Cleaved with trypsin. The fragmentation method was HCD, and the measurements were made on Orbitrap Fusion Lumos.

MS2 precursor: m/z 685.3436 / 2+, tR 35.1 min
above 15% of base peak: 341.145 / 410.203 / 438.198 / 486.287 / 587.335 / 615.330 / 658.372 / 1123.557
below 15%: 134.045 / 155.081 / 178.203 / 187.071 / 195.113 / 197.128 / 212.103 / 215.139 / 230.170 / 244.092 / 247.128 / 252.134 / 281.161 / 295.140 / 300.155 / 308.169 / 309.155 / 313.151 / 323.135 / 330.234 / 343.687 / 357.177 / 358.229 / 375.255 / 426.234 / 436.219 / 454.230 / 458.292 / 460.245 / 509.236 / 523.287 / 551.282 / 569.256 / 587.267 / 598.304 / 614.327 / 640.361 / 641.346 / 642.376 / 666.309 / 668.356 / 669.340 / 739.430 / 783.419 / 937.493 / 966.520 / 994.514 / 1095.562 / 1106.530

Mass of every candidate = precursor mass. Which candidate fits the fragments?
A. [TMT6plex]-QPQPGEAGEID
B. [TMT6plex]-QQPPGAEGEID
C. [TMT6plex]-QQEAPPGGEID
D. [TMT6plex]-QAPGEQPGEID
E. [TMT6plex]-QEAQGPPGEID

[TMT6plex]-QQEAPPGGEID, option C.

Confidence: 99%
Ions assigned:
134.045	y1
155.081	int PG
187.071	int GE
195.113	int PP
212.103	int PGG
230.170	intact tag
244.092	int GGE
247.128	y2
252.134	int PPG
300.155	int GEI
309.155	int PPGG
330.234	a1
341.145	int PGGE
357.177	int GGEI
358.229	b1
438.198	int PPGGE
454.230	int PGGEI
458.292	a2
486.287	b2
551.282	int PPGGEI
569.256	y6-H2O
587.267	y6
587.335	a3
598.304	b3-NH3
615.330	b3
666.309	y7-H2O
668.356	b4-H2O
669.340	b4-NH3
783.419	b5
937.493	b7
966.520	a8
994.514	b8
1095.562	a9
1106.530	b9-NH3
1123.557	b9